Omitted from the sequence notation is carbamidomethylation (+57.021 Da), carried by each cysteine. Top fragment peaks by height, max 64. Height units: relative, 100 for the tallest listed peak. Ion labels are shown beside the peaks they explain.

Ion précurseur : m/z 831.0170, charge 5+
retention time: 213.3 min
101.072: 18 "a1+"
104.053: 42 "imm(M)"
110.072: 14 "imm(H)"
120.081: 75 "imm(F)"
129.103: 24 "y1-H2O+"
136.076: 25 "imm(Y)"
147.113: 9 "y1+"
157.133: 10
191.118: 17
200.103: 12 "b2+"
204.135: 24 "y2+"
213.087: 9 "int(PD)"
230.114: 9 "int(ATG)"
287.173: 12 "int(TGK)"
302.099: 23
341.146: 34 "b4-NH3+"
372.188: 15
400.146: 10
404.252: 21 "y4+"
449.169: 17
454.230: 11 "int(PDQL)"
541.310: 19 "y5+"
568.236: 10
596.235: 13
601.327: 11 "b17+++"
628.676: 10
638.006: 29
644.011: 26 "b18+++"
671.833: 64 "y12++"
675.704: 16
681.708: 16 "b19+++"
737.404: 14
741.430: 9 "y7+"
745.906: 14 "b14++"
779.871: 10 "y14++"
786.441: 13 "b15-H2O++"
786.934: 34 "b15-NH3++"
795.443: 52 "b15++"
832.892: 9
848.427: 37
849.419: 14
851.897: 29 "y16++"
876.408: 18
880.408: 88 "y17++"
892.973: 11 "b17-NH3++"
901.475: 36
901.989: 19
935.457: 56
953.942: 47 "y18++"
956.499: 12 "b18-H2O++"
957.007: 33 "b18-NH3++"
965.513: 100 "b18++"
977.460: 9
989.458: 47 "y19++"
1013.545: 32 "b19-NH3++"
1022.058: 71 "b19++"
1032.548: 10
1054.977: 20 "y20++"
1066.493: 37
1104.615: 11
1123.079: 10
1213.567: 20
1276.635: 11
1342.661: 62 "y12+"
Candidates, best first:
- QATGKPPQYIAVHVVPDQLMAFGGSSEPCALCSLHSIGK (very likely, 90%)
Formula: C182H288N50O55S3 | Precursor mass error: +1.2 ppm | Intensity explained: 71% | Cleavages seen: 17 of 38 | From protein: Macrophage migration inhibitory factor (MIF, P14174) | Position in protein: 29-67 | Order not fixed by the main ion series: Q1-A2, T3-V14, P16-D17, G24-S25, S26-E27, P28-C32, S33-L34, S36-I37

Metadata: Material from Homo sapiens was analysed. Recorded for this sample: material: cell line; strain: IGROV1CP. Fragment ions were generated by HCD.